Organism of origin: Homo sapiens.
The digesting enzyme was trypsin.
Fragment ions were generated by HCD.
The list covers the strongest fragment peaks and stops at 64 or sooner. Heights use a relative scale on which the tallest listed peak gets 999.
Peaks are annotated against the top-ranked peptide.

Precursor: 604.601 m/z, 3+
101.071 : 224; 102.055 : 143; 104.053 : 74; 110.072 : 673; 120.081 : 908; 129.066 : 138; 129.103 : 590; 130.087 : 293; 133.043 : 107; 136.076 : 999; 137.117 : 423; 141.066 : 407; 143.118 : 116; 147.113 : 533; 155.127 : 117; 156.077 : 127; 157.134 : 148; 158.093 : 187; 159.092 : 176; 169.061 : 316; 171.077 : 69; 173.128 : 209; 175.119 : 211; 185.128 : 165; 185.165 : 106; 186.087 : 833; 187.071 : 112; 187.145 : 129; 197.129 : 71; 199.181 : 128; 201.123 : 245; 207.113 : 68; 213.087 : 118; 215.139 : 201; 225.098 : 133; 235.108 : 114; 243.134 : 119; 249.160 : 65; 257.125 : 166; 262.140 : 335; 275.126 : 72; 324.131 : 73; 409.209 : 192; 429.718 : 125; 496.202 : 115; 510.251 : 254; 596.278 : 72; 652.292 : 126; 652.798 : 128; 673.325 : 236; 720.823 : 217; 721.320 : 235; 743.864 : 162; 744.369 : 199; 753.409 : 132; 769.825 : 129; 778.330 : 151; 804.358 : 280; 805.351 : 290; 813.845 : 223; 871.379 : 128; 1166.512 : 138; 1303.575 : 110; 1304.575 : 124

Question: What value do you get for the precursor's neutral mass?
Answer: 1810.781 Da [(m/z − 1.00728) × 3].

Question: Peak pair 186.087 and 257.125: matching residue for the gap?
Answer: Peak-to-peak difference 71.038; matches alanine (A), residue mass 71.037.

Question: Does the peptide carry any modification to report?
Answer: Yes (deamidation on N4).

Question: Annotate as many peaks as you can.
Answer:
147.113,y1
262.140,y2
409.209,y3
510.251,y4
673.325,y5
804.358,y6
1166.512,y9
1303.575,y10
652.292,y10²⁺
720.823,y11²⁺
778.330,y12²⁺
813.845,y13²⁺
186.087,b2
257.125,b3
129.103,y1-H2O
130.087,y1-NH3
769.825,y12-NH3²⁺
805.351,y13-NH3²⁺
169.061,b2-NH3
496.202,b9-NH3²⁺
158.093,a2
187.071,internal AN(+0.98)
207.113,internal SF-CO
225.098,internal HS
235.108,internal SF
275.126,internal HH
324.131,internal AN(+0.98)H
101.071,immonium Q
104.053,immonium M
110.072,immonium H
120.081,immonium F
136.076,immonium Y
652.798,y10²⁺ 13C
721.320,y11²⁺ 13C
1304.575,y10 13C

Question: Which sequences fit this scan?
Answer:
1) ANAN(+0.98)HHSFQMYTFDK (prob. 99%)

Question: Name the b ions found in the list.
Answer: b2 and b3.

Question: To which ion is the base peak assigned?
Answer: The peak at m/z 136.076 comes from immonium Y, that is, the immonium ion of tyrosine.